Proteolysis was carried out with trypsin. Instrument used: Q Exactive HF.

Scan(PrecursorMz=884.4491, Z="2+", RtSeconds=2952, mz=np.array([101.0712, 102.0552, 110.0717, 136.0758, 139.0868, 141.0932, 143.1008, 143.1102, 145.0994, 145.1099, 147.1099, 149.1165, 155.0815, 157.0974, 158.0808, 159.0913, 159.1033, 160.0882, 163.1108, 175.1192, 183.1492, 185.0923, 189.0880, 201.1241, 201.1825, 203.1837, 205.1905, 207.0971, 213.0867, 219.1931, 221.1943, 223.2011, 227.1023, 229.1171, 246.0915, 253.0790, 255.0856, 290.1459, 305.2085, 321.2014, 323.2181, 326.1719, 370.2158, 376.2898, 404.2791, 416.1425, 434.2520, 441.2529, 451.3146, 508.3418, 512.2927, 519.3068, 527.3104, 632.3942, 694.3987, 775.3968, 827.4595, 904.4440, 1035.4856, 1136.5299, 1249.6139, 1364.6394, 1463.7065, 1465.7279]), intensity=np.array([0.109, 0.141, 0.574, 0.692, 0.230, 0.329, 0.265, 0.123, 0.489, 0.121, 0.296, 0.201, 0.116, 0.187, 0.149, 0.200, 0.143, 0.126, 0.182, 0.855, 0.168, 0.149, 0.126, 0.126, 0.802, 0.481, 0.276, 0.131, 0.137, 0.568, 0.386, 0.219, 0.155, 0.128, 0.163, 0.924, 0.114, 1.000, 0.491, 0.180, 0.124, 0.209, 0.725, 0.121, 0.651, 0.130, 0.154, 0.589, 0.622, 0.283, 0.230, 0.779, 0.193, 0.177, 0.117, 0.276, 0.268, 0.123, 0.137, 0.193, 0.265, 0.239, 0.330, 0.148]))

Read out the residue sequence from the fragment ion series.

Precursor m/z 884.4491, charge 2+, neutral mass 1766.884 Da.

The y-ion series, read from the C-terminus, with a start of 19.018 (water plus a proton):
y1 175.1192: +156.1014 = R
y2 290.1459: +115.0267 = D
y? 775.3968: +485.2509 = an unresolved gap
y? 904.4440: +129.0472 = E
y? 1035.4856: +131.0416 = M
y? 1136.5299: +101.0443 = T
y? 1249.6139: +113.0840 = L/I
y? 1364.6394: +115.0255 = D
From the end of the y ladder to the whole peptide (MH+): 403.25 = V with the terminal +304.21

b series from the N-terminal end, starting value H+ (1.007):
b1 404.2791: +403.2718 = V with the terminal +304.21
b2 519.3068: +115.0277 = D
b3 632.3942: +113.0874 = L/I

These steps get as far as [+304.2054]-VDLTME[gap 485.2509]DR, leaving the gaps open. Each L may be isoleucine.

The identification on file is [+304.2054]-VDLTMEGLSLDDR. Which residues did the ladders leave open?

485.2509 = GLSLD (calculated 485.249)
Its calculated mass is 1766.903 Da, and the precursor gives 1766.884.

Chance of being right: 0.90
Peak assignments:
290.1459  y2
175.1192  y1
519.3068  b2
404.2791  b1
775.3968  y7
1249.6139  y11
1364.6394  y12
1136.5299  y10
632.3942  b3
102.0552  imm E
1035.4856  y9
904.4440  y8
376.2898  a1